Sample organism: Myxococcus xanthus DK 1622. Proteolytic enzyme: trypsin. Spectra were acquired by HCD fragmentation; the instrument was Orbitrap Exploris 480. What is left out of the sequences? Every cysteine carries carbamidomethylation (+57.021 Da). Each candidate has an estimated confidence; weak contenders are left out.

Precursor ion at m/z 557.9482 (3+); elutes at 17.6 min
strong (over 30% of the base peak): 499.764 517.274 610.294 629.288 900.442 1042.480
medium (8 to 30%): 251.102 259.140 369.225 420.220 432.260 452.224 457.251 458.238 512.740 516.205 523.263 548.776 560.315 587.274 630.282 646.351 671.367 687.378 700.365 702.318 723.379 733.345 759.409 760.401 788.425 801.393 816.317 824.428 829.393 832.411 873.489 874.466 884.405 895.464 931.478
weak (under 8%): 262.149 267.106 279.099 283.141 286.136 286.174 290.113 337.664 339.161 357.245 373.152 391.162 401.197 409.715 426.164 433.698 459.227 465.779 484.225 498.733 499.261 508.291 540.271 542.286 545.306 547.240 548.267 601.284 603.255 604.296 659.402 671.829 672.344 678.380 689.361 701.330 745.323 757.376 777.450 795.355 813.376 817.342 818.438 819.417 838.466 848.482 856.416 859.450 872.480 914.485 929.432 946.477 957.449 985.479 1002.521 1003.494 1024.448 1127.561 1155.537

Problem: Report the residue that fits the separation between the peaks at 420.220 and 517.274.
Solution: The peaks are 97.054 apart, matching proline (P) with residue mass 97.053.

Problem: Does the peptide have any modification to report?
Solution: None to report.

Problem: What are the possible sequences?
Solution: RDDEIPSATGIPSSAR
Est. probability: 0.99

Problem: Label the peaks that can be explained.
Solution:
  259.140 y5 2+
  420.220 y4
  433.698 b8-H2O 2+
  484.225 b9-H2O 2+
  499.261 y5-H2O
  512.740 b10-H2O 2+
  516.205 b4
  517.274 y5
  629.288 b5
  687.378 y7
  788.425 y8
  795.355 b7-H2O
  813.376 b7
  856.416 a8
  884.405 b8
  1042.480 b10

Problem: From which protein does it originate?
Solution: adenosine deaminase (BHS09_07510, A0AAE6FXB9), residues 5 to 20; the same sequence is also encoded elsewhere (other genes: 1).